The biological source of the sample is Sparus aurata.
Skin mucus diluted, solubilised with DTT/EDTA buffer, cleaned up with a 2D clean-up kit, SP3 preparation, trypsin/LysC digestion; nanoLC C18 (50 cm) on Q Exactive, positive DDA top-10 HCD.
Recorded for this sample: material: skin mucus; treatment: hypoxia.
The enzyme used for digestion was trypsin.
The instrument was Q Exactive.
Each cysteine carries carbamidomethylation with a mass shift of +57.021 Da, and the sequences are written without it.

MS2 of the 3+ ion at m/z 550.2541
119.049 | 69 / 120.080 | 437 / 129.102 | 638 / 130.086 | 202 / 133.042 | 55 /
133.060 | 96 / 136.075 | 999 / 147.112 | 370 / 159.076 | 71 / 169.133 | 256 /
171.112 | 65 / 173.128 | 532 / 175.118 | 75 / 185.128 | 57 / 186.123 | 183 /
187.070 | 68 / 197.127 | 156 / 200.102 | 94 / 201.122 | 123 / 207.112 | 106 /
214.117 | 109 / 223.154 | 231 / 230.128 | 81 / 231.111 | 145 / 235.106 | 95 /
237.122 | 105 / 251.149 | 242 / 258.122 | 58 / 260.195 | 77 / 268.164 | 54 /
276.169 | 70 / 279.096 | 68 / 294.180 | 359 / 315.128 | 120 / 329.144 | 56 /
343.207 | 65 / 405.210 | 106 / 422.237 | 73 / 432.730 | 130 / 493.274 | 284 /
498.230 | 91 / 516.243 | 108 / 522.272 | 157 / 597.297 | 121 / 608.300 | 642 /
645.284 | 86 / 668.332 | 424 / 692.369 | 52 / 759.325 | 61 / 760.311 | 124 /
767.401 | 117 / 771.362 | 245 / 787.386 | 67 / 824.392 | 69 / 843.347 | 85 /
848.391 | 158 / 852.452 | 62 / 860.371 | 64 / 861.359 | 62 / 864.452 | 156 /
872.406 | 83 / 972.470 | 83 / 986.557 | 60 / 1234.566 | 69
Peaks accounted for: {"147.112": "y1 +K", "294.180": "y2 +F", "422.237": "y3 +Q", "493.274": "y4 +A", "608.300": "y5 +D", "771.362": "y6 +Y", "872.406": "y7 +T", "129.102": "y1-H2O", "130.086": "y1-NH3", "276.169": "y2-H2O", "405.210": "y3-NH3", "258.122": "b2-H2O", "516.243": "b4-NH3", "645.284": "b5-NH3", "759.325": "b6-H2O", "760.311": "b6-NH3", "860.371": "b7-H2O", "861.359": "b7-NH3", "159.076": "int(DA-CO)", "187.070": "int(DA)", "200.102": "int(AQ)", "279.096": "int(YD)", "315.128": "int(DAQ)", "120.080": "immonium F", "136.075": "immonium Y"}
Assignment: QFKEEDTYDAQFK
Estimated confidence: 0.99
Other candidates: none
Modified residues: none
Theoretical neutral mass: 1647.7417 Da
Matched intensity: 53%
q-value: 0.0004
Organism: Sparus aurata
Precursor neutral mass: 1647.740 Da